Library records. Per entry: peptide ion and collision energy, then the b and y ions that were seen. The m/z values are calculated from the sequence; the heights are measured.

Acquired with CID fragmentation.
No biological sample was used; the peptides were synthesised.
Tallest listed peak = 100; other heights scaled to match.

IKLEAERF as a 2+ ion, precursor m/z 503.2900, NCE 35
(166.086, 1) y1 | (242.186, 19) b2 | (322.187, 3) y2 | (355.270, 9) b3 | (420.751, 13) b7^2 | (446.748, 38) y7^2 | (451.230, 5) y3 | (484.313, 4) b4 | (522.267, 13) y4 | (555.350, 1) b5 |
(651.310, 28) y5 | (684.393, 1) b6 | (764.394, 100) y6

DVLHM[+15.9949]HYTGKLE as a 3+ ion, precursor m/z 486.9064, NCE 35
(148.060, 5) y1 | (215.103, 23) b2 | (261.145, 8) y2 | (328.187, 3) b3 | (355.690, 12) y6^2 | (375.174, 23) b6^2 | (389.239, 3) y3 | (424.219, 9) y7^2 | (446.261, 18) y4 | (456.705, 33) b7^2 |
(465.246, 6) b4 | (497.737, 23) y8^2 | (507.229, 8) b8^2 | (535.740, 6) b9^2 | (547.309, 45) y5 | (566.266, 50) y9^2 | (599.787, 12) b10^2 | (612.281, 2) b5 | (622.808, 100) y10^2 | (656.329, 21) b11^2 |
(710.372, 21) y6 | (749.340, 20) b6 | (847.431, 3) y7 | (994.466, 3) y8

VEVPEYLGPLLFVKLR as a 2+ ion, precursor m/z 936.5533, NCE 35
(416.298, 1) y3 | (515.366, 2) y4 | (659.916, 6) y11^2 | (662.435, 4) y5 | (717.345, 2) b6 | (772.964, 100) y13^2 | (775.519, 2) y6 | (792.955, 2) b14^2 | (822.498, 31) y14^2 | (830.429, 4) b7 |
(887.019, 1) y15^2 | (887.451, 3) b8 | (888.603, 2) y7 | (985.656, 13) y8 | (1042.677, 32) y9 | (1155.761, 12) y10 | (1318.825, 5) y11 | (1447.867, 1) y12 | (1544.920, 8) y13

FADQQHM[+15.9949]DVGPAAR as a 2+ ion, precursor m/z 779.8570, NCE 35
(414.246, 21) y4 | (462.198, 8) b4 | (471.267, 79) y5 | (485.232, 8) y9^2 | (570.336, 100) y6 | (590.257, 12) b5 | (613.291, 12) y11^2 | (670.804, 29) y12^2 | (685.363, 42) y7 | (706.323, 12) y13^2 |
(727.316, 25) b6 | (832.398, 29) y8 | (874.351, 17) b7 | (969.457, 54) y9 | (989.378, 71) b8 | (1088.447, 58) b9 | (1097.516, 17) y10 | (1145.468, 17) b10 | (1384.595, 12) b13

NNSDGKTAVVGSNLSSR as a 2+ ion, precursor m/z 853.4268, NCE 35
(262.151, 1) y2 | (316.125, 2) b3 | (349.183, 4) y3 | (431.152, 8) b4 | (462.267, 5) y4 | (488.174, 3) b5 | (495.272, 1) y10^2 | (545.796, 2) y11^2 | (576.310, 7) y5 | (609.844, 2) y12^2 |
(616.269, 10) b6 | (638.354, 27) y13^2 | (663.342, 13) y6 | (695.868, 5) y14^2 | (717.316, 13) b7 | (720.363, 95) y7 | (722.855, 2) b15^2 | (739.384, 12) y15^2 | (788.353, 12) b8 | (796.405, 12) y16^2 |
(819.432, 95) y8 | (887.422, 17) b9 | (918.500, 48) y9 | (986.490, 20) b10 | (989.537, 56) y10 | (1043.512, 3) b11 | (1090.585, 100) y11 | (1130.544, 3) b12 | (1218.680, 6) y12 | (1244.587, 3) b13 |
(1275.702, 24) y13 | (1357.671, 3) b14 | (1390.729, 5) y14 | (1477.760, 4) y15 | (1531.735, 1) b16